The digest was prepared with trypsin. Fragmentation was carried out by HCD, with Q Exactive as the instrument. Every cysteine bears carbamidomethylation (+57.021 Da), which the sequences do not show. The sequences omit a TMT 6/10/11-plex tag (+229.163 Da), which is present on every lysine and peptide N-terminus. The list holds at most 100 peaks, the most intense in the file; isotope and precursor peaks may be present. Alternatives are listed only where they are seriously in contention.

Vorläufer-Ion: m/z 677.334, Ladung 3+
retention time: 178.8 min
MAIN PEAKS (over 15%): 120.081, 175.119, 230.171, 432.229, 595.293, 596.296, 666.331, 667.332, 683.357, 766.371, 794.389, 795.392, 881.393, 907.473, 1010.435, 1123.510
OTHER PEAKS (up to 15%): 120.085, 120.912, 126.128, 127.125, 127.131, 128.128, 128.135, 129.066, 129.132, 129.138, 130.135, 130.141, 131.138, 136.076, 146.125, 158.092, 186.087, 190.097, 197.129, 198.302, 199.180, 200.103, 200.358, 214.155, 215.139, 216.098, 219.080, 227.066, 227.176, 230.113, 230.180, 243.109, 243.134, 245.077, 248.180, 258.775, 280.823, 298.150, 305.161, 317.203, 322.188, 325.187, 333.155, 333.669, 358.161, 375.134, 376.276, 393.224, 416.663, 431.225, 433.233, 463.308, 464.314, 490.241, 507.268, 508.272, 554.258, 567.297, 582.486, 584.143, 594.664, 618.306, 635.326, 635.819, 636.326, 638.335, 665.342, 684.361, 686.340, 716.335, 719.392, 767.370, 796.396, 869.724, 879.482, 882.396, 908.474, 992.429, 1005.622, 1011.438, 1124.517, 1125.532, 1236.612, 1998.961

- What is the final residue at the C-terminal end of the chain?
  Arginine, written R.

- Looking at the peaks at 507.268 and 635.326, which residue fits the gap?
  The observed gap, 128.058, agrees with the residue mass of glutamine (Q), 128.059.

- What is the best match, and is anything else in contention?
  SDYAQLLEDMQNAFR
Confidence: very strong, 99%

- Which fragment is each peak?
  120.081 is imm. F, 126.128 is reporter ion, 127.125 is reporter ion, 127.131 is reporter ion, 128.128 is reporter ion, 128.135 is reporter ion, 129.132 is reporter ion, 129.138 is reporter ion, 130.135 is reporter ion, 130.141 is reporter ion, 131.138 is reporter ion, 136.076 is imm. Y, 158.092 is y1-NH3, 175.119 is y1, 186.087 is internal-NA, 199.180 is internal-LL-CO, 200.103 is internal-AQ, 215.139 is internal-LE-CO, 227.066 is internal-ED-H2O, 227.176 is internal-LL, 230.171 is cleaved tag, 243.109 is internal-QN, 243.134 is internal-LE, 245.077 is internal-ED, 305.161 is y2-NH3, 317.203 is b1, 322.188 is y2, 333.155 is internal-NAF, 358.161 is internal-LED, 375.134 is internal-DMQ, 393.224 is y3, 432.229 is b2, 433.233 is b2 13C, 490.241 is y4-NH3, 507.268 is y4, 508.272 is y4 13C, 567.297 is a3, 595.293 is b3, 596.296 is b3 13C, 618.306 is y5-NH3, 635.326 is y5, 636.326 is y5 13C, 638.335 is a4, 666.331 is b4, 667.332 is b4 13C, 766.371 is y6, 767.370 is y6 13C, 794.389 is b5, 795.392 is b5 13C, 796.396 is b5 13C2, 879.482 is a6, 881.393 is y7, 882.396 is y7 13C, 907.473 is b6, 908.474 is b6 13C, 992.429 is y8-H2O, 1010.435 is y8, 1011.438 is y8 13C, 1236.612 is y10